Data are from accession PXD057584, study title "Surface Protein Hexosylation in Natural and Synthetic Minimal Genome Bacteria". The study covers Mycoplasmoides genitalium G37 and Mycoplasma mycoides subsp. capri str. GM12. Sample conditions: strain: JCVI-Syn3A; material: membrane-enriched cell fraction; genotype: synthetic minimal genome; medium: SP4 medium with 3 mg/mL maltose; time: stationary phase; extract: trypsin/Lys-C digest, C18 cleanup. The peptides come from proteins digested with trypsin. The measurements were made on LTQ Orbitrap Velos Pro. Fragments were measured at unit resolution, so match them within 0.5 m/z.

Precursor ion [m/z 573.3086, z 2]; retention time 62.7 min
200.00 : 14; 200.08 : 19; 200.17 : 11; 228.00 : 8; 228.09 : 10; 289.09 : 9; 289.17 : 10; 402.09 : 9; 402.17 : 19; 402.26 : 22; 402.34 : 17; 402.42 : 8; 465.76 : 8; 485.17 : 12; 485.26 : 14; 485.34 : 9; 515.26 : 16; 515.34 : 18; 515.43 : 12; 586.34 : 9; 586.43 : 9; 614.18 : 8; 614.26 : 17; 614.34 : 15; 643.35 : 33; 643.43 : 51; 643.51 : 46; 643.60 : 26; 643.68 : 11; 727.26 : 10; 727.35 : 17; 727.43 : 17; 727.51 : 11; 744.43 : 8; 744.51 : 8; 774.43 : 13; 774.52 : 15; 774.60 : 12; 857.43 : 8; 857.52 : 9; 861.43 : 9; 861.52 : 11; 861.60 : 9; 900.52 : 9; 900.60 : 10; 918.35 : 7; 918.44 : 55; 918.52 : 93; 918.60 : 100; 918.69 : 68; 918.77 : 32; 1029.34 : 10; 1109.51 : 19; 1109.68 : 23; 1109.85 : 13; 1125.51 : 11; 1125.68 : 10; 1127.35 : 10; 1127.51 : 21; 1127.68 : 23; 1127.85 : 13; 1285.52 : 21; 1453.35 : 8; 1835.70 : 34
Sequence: (cam)-GIGSMGAIINR, probability 40%
What each peak is: 289.17 -> y2, 402.26 -> y3, 515.34 -> y4, 586.34 -> y5, 643.43 -> y6, 774.52 -> y7, 861.52 -> y8, 918.60 -> y9, 228.09 -> b2, 744.51 -> b8, 857.52 -> b9, 900.60 -> y9-H2O, 485.26 -> b5-H2O, 200.08 -> a2